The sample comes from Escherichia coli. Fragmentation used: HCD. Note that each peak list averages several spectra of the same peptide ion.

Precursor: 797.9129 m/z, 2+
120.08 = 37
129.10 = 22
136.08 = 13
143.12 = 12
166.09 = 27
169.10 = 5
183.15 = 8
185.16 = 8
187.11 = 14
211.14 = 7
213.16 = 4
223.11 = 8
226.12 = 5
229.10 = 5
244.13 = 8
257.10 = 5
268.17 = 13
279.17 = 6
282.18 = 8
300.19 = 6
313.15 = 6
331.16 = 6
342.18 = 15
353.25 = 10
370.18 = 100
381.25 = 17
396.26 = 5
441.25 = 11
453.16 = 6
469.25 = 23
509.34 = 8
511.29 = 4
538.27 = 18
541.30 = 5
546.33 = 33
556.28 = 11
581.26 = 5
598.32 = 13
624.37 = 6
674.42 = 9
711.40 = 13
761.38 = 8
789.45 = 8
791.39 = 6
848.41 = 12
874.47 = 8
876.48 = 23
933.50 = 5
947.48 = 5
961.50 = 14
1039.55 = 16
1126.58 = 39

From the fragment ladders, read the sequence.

Converting the precursor at m/z 797.9129 (2+) to neutral mass gives 1593.811 Da.

y ions in order from the C-terminus, measured from water plus a proton (19.018):
y1 166.09: +147.07 = F
y2 279.17: +113.08 = L/I
y? 546.33: +267.16 = unidentified residues
y? 674.42: +128.09 = K
y? 789.45: +115.03 = D
y? 876.48: +87.03 = S
y? 1039.55: +163.07 = Y
y? 1126.58: +87.03 = S
Final y -> MH+: 468.24 = unidentified residues

With a proton (1.007) as the starting point, the b ladder from the N-terminus reads:
b? 257.10: +256.09 = unidentified residues
b? 370.18: +113.08 = L/I
b? 469.25: +99.07 = V
b? 556.28: +87.03 = S

These singly charged ions give only part of the sequence: (256.09 Da)LVSYSDK(267.16 Da)LF. I and L are not distinguished.

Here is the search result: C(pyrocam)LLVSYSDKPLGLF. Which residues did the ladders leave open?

- C(pyrocam)L: calculated 256.088, observed 256.09
- PLG: calculated 267.158, observed 267.16
Peptide mass: 1593.811 Da (calculated).

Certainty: 99%
Annotated peaks:
  120.08 imm(F)
  136.08 imm(Y)
  166.09 y1
  169.10 VS-H2O internal
  183.15 PL-CO internal
  185.16 LV-CO internal
  187.11 VS internal
  211.14 PL internal
  213.16 LV internal
  229.10 a2
  244.13 DK internal
  257.10 b2
  268.17 PLG internal
  279.17 y2
  282.18 LVS-H2O internal
  300.19 LVS internal
  313.15 SDK-H2O internal
  331.16 SDK internal
  342.18 a3
  370.18 b3
  381.25 PLGL internal
  396.26 KPLG internal
  441.25 a4
  453.16 SYSD internal
  469.25 b4
  538.27 b5-H2O
  546.33 y5
  556.28 b5
  674.42 y6
  789.45 y7
  876.48 y8
  1039.55 y9
  1126.58 y10